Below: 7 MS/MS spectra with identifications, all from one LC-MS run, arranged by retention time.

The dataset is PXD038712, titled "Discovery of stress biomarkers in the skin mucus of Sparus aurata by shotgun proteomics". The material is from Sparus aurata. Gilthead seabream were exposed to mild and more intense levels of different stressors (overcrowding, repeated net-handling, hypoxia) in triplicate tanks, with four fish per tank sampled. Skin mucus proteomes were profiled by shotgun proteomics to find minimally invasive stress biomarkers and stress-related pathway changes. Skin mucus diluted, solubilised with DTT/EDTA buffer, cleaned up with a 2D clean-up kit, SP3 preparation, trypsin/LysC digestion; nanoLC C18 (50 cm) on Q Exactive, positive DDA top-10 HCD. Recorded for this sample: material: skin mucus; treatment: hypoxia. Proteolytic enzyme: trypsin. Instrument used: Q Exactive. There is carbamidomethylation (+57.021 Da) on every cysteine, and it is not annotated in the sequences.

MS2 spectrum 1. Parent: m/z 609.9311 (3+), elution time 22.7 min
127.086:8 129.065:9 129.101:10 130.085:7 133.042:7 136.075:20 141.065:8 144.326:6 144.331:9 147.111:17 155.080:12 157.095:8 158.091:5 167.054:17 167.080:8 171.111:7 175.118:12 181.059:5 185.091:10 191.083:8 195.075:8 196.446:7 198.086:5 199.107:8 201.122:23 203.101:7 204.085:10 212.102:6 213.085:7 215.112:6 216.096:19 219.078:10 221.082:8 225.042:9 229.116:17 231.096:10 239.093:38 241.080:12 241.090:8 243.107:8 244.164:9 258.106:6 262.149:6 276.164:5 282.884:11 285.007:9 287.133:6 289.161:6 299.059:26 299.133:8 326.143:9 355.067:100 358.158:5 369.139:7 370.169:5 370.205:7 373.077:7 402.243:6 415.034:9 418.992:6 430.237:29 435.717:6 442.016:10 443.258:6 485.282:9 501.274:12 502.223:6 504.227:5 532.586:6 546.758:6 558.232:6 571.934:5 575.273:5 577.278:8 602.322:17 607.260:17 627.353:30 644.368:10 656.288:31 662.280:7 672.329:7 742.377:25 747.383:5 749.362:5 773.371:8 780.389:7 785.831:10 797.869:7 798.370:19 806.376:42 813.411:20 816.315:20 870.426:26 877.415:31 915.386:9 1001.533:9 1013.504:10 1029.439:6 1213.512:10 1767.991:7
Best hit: VEEEQPSNVCPHCSR [fairly confident, 90%]
PTMs: only the fixed ones
Error: +2.1 ppm
Intensity explained: 14%
From protein: PR/SET domain 2 (PRDM2, A0A671W6G3)
Location: 1504-1518
Stretches of unproven order: V1-E2, E4-Q5, P6-N8, P11-C13
Fragment matches:
133.04 → imm C(cam)
158.09 → y1-NH3
175.12 → y1
201.12 → a2
229.12 → b2
262.15 → y2
358.16 → b3
607.26 → y10²⁺
656.29 → y5
662.28 → y11-H2O²⁺
816.32 → y6
915.39 → y7
1213.51 → y10
Likely also present: GASQAGM[Oxidation]TAPGTR/2 at m/z 610.79, with b2 129.07, b3 216.10, y2 276.16, y4 430.24, y5 501.27, y6 602.32, y8 806.38, y9 877.42

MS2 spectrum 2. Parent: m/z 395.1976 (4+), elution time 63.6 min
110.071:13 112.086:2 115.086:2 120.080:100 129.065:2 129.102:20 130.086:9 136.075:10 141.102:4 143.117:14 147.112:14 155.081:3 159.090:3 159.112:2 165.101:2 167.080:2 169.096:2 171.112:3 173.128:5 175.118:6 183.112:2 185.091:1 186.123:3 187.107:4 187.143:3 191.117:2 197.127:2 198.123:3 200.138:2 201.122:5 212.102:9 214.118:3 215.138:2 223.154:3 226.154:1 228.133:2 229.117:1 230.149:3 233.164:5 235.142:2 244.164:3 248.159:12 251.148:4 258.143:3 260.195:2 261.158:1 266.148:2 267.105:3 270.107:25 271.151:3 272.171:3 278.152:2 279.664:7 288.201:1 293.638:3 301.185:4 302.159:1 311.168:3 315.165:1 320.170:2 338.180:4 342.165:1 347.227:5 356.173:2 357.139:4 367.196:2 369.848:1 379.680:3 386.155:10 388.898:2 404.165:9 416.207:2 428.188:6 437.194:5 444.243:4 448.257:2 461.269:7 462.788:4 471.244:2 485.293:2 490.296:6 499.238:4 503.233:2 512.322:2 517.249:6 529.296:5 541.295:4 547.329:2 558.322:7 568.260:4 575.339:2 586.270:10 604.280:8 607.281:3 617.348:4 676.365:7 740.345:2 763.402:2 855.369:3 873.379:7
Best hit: EHHISPGDFPNVTK [confident, 99%]
PTMs: none
Error: -1.3 ppm
Intensity explained: 70%
From protein: EH-domain containing 4 (ehd4, A0A671V8X3)
Location: 346-359
Stretches of unproven order: E1-H2, P6-G7
Fragment matches:
110.07 → imm H
120.08 → imm F
129.10 → y1-H2O
130.09 → y1-NH3
147.11 → y1
155.08 → internal PG
167.08 → internal SP-H2O
173.13 → internal IS-CO
183.11 → internal IS-H2O
185.09 → internal SP
186.12 → internal NV-CO
201.12 → internal IS
212.10 → internal PN
214.12 → internal NV
223.15 → internal HI-CO
230.15 → y2-H2O
248.16 → y2
251.15 → internal HI
267.11 → b2
270.11 → internal PGD
271.15 → y5-NH3²⁺
279.66 → y5²⁺
293.64 → b5-H2O²⁺
311.17 → internal PNV
315.17 → internal NVT
320.17 → internal HIS-H2O
338.18 → internal HIS
342.17 → b6-H2O²⁺
347.23 → y3
357.14 → internal SPGD
379.68 → b7²⁺
386.16 → b3-H2O
404.17 → b3
428.19 → b8-H2O²⁺
437.19 → b8²⁺
444.24 → y4-NH3
461.27 → y4
499.24 → b4-H2O
517.25 → b4
541.30 → y5-NH3
558.32 → y5
586.27 → b5-H2O
604.28 → b5
740.35 → b7-H2O
855.37 → b8-H2O
873.38 → b8

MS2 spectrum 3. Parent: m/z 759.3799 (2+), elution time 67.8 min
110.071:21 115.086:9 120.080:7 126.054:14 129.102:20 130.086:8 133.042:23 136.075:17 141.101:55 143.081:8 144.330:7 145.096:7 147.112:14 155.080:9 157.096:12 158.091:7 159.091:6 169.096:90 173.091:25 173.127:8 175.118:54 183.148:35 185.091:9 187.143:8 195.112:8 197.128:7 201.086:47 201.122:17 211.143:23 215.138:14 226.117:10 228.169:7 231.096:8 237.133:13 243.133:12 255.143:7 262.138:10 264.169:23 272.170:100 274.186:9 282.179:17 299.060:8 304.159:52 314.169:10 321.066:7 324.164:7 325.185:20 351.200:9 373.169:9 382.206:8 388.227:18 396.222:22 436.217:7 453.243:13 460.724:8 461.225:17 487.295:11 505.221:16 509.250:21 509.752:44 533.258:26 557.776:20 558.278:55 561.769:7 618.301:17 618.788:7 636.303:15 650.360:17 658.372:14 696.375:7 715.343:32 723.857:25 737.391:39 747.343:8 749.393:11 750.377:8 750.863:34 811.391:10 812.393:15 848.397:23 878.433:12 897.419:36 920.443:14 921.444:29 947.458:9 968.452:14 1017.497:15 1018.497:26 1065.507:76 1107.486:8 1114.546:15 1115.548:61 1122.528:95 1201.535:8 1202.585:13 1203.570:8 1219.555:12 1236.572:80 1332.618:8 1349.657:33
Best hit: APLNGPACSYVNVR [confident, 99%]
PTMs: only the fixed ones
Error: -0.3 ppm
Intensity explained: 49%
From protein: Isoleucine--tRNA ligase, cytoplasmic (IARS1, A0A671U5C9)
Location: 1104-1117
Stretches of unproven order: none
Fragment matches:
133.04 → imm C(cam)
136.08 → imm Y
141.10 → a2
155.08 → internal GP
158.09 → y1-NH3
169.10 → b2
175.12 → y1
183.15 → internal PL-CO
211.14 → internal PL
226.12 → internal GPA
264.17 → b3-H2O
274.19 → y2
282.18 → b3
325.19 → internal PLN
382.21 → internal PLNG
388.23 → y3
396.22 → b4
436.22 → b5-NH3
453.24 → b5
487.30 → y4
533.26 → y9²⁺
561.77 → y10²⁺
618.79 → y11²⁺
650.36 → y5
715.34 → y13-NH3²⁺
723.86 → y13²⁺
737.39 → y6
750.38 → precursor-H2O²⁺
750.86 → precursor-NH3²⁺
897.42 → y7
968.45 → y8
1065.51 → y9
1122.53 → y10
1219.56 → y11-NH3
1236.57 → y11
1332.62 → y12-NH3
1349.66 → y12
Likely also present: VHSPSGALEECCVTEIDQDK/3 at m/z 758.67, with y1 147.11, b2 237.13, y2 262.14, b3 324.16, y4 505.22, y5 618.30, b7 636.30, y6 747.34, b8 749.39, y7 848.40, b9 878.43, y8 947.46, y9 1107.49

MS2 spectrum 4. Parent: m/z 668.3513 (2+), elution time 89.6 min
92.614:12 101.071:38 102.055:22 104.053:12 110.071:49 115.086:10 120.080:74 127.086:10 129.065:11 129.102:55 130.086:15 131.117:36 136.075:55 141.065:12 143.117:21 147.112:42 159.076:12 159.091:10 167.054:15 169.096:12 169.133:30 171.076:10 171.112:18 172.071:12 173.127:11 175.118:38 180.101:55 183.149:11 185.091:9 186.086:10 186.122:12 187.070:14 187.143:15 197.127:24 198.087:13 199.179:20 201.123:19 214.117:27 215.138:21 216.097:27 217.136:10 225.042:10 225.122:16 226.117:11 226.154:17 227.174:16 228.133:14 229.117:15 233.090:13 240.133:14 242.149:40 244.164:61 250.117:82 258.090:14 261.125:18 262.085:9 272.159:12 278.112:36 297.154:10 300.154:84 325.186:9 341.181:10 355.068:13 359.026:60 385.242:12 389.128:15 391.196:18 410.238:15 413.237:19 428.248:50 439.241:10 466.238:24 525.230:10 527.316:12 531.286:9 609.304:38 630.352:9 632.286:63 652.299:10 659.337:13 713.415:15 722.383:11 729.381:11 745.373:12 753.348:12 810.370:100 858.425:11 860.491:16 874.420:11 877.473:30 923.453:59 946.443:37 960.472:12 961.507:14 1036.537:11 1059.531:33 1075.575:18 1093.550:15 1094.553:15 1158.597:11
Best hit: ADLLLGTADQYR [confident, 99%]
PTMs: none
Error: +3.8 ppm
Intensity explained: 22%
From protein: Myosin-10-like (myh14, A0A671X9Y8)
Location: 330-341
Stretches of unproven order: A1-D2, A8-D9, Q10-Y11
Fragment matches:
101.07 → imm Q
136.08 → imm Y
159.08 → a2
175.12 → y1
187.07 → b2
272.16 → a3
300.15 → b3
385.24 → a4
413.24 → b4
466.24 → y3
652.30 → y5
659.34 → precursor-H2O²⁺
753.35 → y6
810.37 → y7
923.45 → y8
1036.54 → y9

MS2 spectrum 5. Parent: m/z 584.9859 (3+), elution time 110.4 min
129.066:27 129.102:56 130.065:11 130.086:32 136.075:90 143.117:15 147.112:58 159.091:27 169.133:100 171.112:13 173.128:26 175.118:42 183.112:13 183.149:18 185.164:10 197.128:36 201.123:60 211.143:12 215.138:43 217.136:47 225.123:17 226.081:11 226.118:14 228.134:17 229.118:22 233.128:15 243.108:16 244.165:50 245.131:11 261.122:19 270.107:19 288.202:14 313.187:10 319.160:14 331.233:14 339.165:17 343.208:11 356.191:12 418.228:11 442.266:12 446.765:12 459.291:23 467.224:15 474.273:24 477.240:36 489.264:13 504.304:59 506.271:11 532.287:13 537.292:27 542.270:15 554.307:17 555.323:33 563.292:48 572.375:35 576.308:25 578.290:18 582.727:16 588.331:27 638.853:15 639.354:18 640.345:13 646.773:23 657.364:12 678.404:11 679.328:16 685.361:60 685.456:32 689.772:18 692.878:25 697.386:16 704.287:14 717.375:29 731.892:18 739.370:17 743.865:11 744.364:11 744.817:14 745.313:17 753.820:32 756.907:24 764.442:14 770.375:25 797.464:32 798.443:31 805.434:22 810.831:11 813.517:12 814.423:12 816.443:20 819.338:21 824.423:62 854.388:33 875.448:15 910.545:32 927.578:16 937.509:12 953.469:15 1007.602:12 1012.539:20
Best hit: ARDIVPGDIVEVAVGDK [confident, 99%]
PTMs: none
Error: -3.4 ppm
Intensity explained: 16%
Stretches of unproven order: A1-V5, P6-D8, G15-D16
Fragment matches:
129.10 → y1-H2O
130.09 → y1-NH3
147.11 → y1
319.16 → y3
418.23 → y4
489.26 → y5
555.32 → b5
588.33 → y6
640.35 → y13-H2O²⁺
697.39 → y14-NH3²⁺
717.38 → y7
816.44 → y8
824.42 → b8
937.51 → b9
Likely also present: YPLGVHFLPK/2 at m/z 585.84, with y2 244.17, b2 261.12, y7 797.46, b7 814.42, y8 910.55, y9 1007.60

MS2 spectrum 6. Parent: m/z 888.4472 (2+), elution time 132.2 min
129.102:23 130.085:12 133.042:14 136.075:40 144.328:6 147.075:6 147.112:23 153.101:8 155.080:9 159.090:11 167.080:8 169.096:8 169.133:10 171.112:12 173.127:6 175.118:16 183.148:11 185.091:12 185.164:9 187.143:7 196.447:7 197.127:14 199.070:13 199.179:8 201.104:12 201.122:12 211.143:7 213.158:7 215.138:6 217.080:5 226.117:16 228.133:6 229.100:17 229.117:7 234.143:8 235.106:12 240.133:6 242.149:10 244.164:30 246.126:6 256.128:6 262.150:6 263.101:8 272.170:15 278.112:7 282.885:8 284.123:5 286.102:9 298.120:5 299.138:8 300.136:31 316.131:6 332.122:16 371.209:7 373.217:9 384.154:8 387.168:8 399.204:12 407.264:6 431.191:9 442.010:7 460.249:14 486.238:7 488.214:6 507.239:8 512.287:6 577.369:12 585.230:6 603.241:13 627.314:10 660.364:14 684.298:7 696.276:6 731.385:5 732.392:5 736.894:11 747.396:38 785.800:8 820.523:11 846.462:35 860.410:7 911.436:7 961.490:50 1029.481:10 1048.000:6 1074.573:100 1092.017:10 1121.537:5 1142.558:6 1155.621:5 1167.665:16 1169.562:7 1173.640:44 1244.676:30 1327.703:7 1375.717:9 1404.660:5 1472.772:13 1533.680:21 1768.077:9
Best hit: DTSPMAVLDVSSLSTPR [confident, 99%]
PTMs: none
Error: +1.5 ppm
Intensity explained: 44%
From protein: Exocyst complex component Sec8 (EXOC4, A0A671Z1S1)
Location: 225-241
Stretches of unproven order: D1-T2, S12-L13
Fragment matches:
175.12 → y1
199.07 → b2-H2O
217.08 → b2
272.17 → y2
286.10 → b3-H2O
298.12 → internal SPM-H2O
300.14 → internal PMA
316.13 → internal SPM
373.22 → y3
387.17 → internal SPMA
399.20 → internal PMAV
460.25 → y4
512.29 → internal PMAVL
585.23 → b6-H2O
603.24 → b6
627.31 → internal PMAVLD
660.36 → y6
684.30 → b7-H2O
736.89 → y14²⁺
747.40 → y7
846.46 → y8
961.49 → y9
1029.48 → b10
1074.57 → y10
1155.62 → y11-H2O
1173.64 → y11
1244.68 → y12
1375.72 → y13
1472.77 → y14

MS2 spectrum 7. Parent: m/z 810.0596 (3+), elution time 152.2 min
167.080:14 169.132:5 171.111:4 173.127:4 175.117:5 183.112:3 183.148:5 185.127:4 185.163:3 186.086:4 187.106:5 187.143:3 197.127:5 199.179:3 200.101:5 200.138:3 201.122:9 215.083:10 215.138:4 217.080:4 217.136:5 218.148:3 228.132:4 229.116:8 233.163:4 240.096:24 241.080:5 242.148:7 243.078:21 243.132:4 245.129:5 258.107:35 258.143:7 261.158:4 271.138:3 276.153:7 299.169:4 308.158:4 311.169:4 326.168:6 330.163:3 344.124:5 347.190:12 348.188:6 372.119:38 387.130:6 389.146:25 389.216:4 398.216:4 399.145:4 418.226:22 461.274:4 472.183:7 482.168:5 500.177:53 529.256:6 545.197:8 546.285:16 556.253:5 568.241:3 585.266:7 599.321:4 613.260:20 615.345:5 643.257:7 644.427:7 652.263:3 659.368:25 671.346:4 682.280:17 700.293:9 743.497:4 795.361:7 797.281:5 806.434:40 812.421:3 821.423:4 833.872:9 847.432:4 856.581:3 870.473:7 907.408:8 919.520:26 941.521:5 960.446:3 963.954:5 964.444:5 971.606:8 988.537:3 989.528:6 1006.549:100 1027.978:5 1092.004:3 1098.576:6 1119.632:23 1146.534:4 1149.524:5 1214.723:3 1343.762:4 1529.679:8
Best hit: CPESGEHYEITLLHFLQQNL [fairly confident, 90%]
PTMs: only the fixed ones
Error: +1.7 ppm
Intensity explained: 9%
From protein: dipeptidyl-peptidase IV (DPP9, A0A671VDL2)
Location: 913-932
Stretches of unproven order: C1-E3, S4-H7, Y8-E9, I10-T11, N19-L20
Fragment matches:
228.13 → y2-H2O
229.12 → y2-NH3
387.13 → b3
399.15 → b7²⁺
545.20 → b9²⁺
615.35 → y5
643.26 → b11-H2O²⁺
652.26 → b11²⁺
797.28 → b7
833.87 → b14²⁺
907.41 → b15²⁺
963.95 → b16²⁺
1027.98 → b17²⁺
1092.00 → b18²⁺
1529.68 → b13